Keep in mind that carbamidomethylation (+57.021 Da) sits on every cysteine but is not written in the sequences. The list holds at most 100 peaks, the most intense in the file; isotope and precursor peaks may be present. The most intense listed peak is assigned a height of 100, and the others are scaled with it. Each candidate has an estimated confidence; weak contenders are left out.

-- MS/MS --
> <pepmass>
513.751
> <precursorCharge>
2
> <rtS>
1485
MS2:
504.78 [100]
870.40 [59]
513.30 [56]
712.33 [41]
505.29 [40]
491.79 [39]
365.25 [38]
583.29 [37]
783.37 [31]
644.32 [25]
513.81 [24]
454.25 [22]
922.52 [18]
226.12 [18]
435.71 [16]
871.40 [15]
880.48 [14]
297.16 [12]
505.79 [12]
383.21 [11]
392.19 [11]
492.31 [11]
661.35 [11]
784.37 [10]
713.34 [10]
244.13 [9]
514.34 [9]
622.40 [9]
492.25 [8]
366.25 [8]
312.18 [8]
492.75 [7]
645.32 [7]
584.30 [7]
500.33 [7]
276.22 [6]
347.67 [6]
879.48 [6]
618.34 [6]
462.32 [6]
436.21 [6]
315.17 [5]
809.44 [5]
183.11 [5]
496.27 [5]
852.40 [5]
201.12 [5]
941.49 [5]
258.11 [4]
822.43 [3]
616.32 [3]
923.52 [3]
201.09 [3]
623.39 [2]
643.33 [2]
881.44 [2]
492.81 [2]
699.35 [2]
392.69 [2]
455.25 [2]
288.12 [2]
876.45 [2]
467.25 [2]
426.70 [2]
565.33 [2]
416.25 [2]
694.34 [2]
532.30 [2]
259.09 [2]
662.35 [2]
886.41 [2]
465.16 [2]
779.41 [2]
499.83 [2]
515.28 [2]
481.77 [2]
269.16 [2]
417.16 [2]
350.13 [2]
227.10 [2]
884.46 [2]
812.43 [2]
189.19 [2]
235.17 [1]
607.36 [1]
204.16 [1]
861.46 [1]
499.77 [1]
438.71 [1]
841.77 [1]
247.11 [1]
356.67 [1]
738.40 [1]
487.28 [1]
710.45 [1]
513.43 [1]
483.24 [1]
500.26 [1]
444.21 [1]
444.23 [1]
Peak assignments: 870.40 [y8], 712.33 [y6], 583.29 [y5], 783.37 [y7], 454.25 [y4], 226.12 [b2-H2O], 435.71 [y8++], 871.40 [y8 iso1], 297.16 [b3-H2O], 383.21 [y3], 392.19 [y7++], 784.37 [y7 iso1], 713.34 [y6 iso1], 244.13 [b2], 312.18 [y2], 347.67 [y6-H2O++], 436.21 [y8++ iso1], 315.17 [b3], 201.09 [int(AE)], 392.69 [y7++ iso1], 455.25 [y4 iso1], 288.12 [int(SAE)], 426.70 [b8++], 259.09 [int(EE)], 417.16 [int(SAEE)], 356.67 [y6++], 444.21 [b4]
Leading candidate: (carb)-LSAEEAAHR (99%)
Modified residues: carbamylation on the N-terminus
Theoretical neutral mass: 1025.4890 Da
Matched intensity: 37%
Backbone bonds with an ion: 8 of 8
Order not fixed by the main ion series: none

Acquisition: The sample under study is from Homo sapiens. The sample: strain: BT-474; material: cultured breast cancer cells; extract: full proteome, hydrophilic strong anion exchange fractionation; fraction: 10. enzyme=trypsin. Fragmentation type: HCD.